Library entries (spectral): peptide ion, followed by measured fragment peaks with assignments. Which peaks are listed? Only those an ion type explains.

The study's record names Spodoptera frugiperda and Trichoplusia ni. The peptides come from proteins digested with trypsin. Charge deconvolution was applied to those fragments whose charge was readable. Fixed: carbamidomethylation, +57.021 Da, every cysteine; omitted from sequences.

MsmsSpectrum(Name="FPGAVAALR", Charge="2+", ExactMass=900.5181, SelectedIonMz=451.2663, peaks={754.457: (50, "y8"), 657.404: (89, "y7"), 600.383: (18, "y6"), 529.347: (20, "y5"), 430.278: (26, "y4"), 359.240: (6, "y3"), 325.186: (8, "int. PGAV"), 302.151: (4, "b3"), 245.129: (5, "b2"), 242.150: (3, "int. AVA"), 228.134: (3, "int. GAV"), 226.119: (20, "int. PGA"), 217.134: (13, "a2"), 175.119: (53, "y1"), 158.092: (7, "y1-NH3"), 120.081: (100, "imm. F"), 112.087: (3, "imm. R-NH3")})
ID confidence: firm

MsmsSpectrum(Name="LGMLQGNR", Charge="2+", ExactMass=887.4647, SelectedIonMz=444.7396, peaks={775.387: (100, "y7"), 758.361: (9, "y7-NH3"), 718.366: (31, "y6"), 701.336: (4, "y6-NH3"), 587.327: (74, "y5"), 570.300: (7, "y5-NH3"), 474.242: (74, "y4"), 457.216: (20, "y4-NH3"), 456.230: (9, "y4-H2O"), 346.183: (46, "y3"), 329.156: (7, "y3-NH3"), 302.153: (18, "b3"), 289.161: (3, "y2"), 272.135: (7, "y2-NH3"), 245.131: (5, "int. ML"), 242.150: (11, "int. LQ"), 217.137: (21, "int. ML-CO"), 189.069: (6, "int. GM"), 186.087: (2, "int. QG"), 175.119: (37, "y1"), 172.072: (2, "int. GN"), 171.113: (39, "b2"), 161.074: (5, "int. GM-CO"), 158.092: (9, "y1-NH3"), 143.118: (36, "a2"), 112.087: (5, "imm. R-NH3")})
ID confidence: firm

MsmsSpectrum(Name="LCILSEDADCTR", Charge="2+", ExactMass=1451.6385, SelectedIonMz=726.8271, peaks={1179.531: (31, "y10"), 1161.516: (2, "y10-H2O"), 1066.446: (45, "y9"), 1048.439: (2, "y9-H2O"), 953.362: (53, "y8"), 935.357: (3, "y8-H2O"), 866.326: (12, "y7"), 848.314: (3, "y7-H2O"), 737.287: (15, "y6"), 622.261: (26, "y5"), 551.221: (4, "y4"), 534.196: (2, "y4-NH3"), 436.197: (24, "y3"), 419.170: (3, "y3-NH3"), 387.206: (22, "b3"), 276.167: (3, "y2"), 274.122: (100, "b2"), 246.127: (28, "a2"), 227.175: (3, "int. IL"), 217.082: (2, "int. SE"), 201.123: (6, "int. LS"), 199.180: (6, "int. IL-CO"), 183.113: (5, "int. LS-H2O"), 175.120: (12, "y1"), 173.128: (5, "int. LS-CO"), 158.092: (4, "y1-NH3"), 133.043: (5, "imm. C(cam)")})
ID confidence: firm

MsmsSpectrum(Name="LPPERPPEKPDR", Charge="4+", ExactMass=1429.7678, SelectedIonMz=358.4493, peaks={1317.690: (14, "y11"), 1220.638: (100, "y10"), 1203.615: (14, "y10-NH3"), 1123.586: (31, "y9"), 1106.567: (6, "y9-NH3"), 994.543: (14, "y8"), 977.521: (3, "y8-NH3"), 838.441: (18, "y7"), 821.423: (2, "y7-NH3"), 820.432: (1, "y7-H2O"), 741.391: (4, "y6"), 723.375: (2, "y6-H2O"), 706.352: (13, "int. PERPPE"), 664.330: (2, "int. PPEKPD"), 644.336: (2, "y5"), 601.818: (2, "y10-H2O²⁺"), 577.310: (1, "int. PPERP"), 553.293: (3, "y9-H2O²⁺"), 515.294: (9, "y4"), 480.255: (3, "int. PPER"), 452.253: (4, "int. PPEK"), 387.199: (28, "y3"), 383.204: (10, "int. PER"), 370.171: (2, "y3-NH3"), 341.182: (1, "int. KPD"), 324.155: (1, "int. PPE"), 290.145: (3, "y2"), 286.151: (4, "int. ER"), 273.119: (1, "y2-NH3"), 213.087: (2, "int. PD"), 211.144: (3, "b2"), 194.103: (6, "y3²⁺"), 183.149: (8, "a2"), 175.119: (36, "y1"), 158.092: (2, "y1-NH3"), 157.108: (2, "y1-H2O"), 112.087: (3, "imm. R-NH3")})
ID confidence: firm

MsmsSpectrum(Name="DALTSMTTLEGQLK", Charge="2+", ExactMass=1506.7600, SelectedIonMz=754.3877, peaks={1208.619: (50, "y11"), 1107.571: (53, "y10"), 1089.565: (6, "y10-H2O"), 1020.538: (35, "y9"), 788.454: (35, "y7"), 687.403: (29, "y6"), 574.321: (33, "y5"), 556.309: (8, "y5-H2O"), 470.225: (9, "b5-H2O"), 445.278: (73, "y4"), 401.203: (26, "b4"), 388.257: (8, "y3"), 383.192: (20, "b4-H2O"), 371.229: (9, "y3-NH3"), 315.131: (12, "int. EGQ"), 300.155: (50, "b3"), 297.119: (10, "int. EGQ-H2O"), 260.197: (57, "y2"), 242.186: (10, "y2-H2O"), 187.071: (100, "b2"), 159.077: (53, "a2"), 147.113: (41, "y1"), 130.086: (21, "y1-NH3"), 129.102: (51, "y1-H2O")})
ID confidence: firm

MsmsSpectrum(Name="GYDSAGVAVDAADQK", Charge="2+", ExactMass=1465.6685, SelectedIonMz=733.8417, peaks={1246.590: (4, "y13"), 1131.565: (9, "y12"), 1044.527: (12, "y11"), 973.493: (45, "y10"), 916.471: (14, "y9"), 817.404: (61, "y8"), 746.367: (25, "y7"), 647.299: (34, "y6"), 632.266: (5, "b7-H2O"), 630.276: (3, "y6-NH3"), 551.208: (5, "b6"), 533.198: (4, "b6-H2O"), 532.273: (38, "y5"), 515.250: (6, "y5-NH3"), 494.187: (4, "b5"), 476.178: (4, "b5-H2O"), 461.236: (21, "y4"), 423.151: (8, "b4"), 405.140: (8, "b4-H2O"), 390.202: (25, "y3"), 373.134: (15, "int. DAAD"), 357.176: (11, "int. AVDA"), 336.118: (28, "b3"), 331.124: (16, "int. DSAG"), 286.139: (19, "int. AVD"), 279.097: (12, "int. YD"), 275.171: (41, "y2"), 258.146: (33, "y2-NH3"), 258.108: (10, "int. DAA"), 257.161: (18, "y2-H2O"), 244.093: (9, "int. DQ"), 228.134: (12, "int. AGV"), 221.092: (44, "b2"), 216.098: (11, "int. SAG"), 203.066: (18, "int. DS"), 198.087: (3, "int. SAG-H2O"), 193.097: (100, "a2"), 187.071: (8, "int. DA"), 185.056: (7, "int. DS-H2O"), 175.071: (4, "int. DS-CO"), 171.113: (6, "int. VA"), 159.076: (9, "int. SA"), 157.097: (4, "int. GV"), 147.113: (11, "y1"), 143.118: (4, "int. VA-CO"), 143.081: (3, "int. AA"), 141.066: (3, "int. SA-H2O"), 136.076: (59, "imm. Y"), 131.081: (4, "int. SA-CO"), 130.086: (5, "y1-NH3"), 129.102: (19, "y1-H2O"), 129.066: (3, "int. AG")})
ID confidence: firm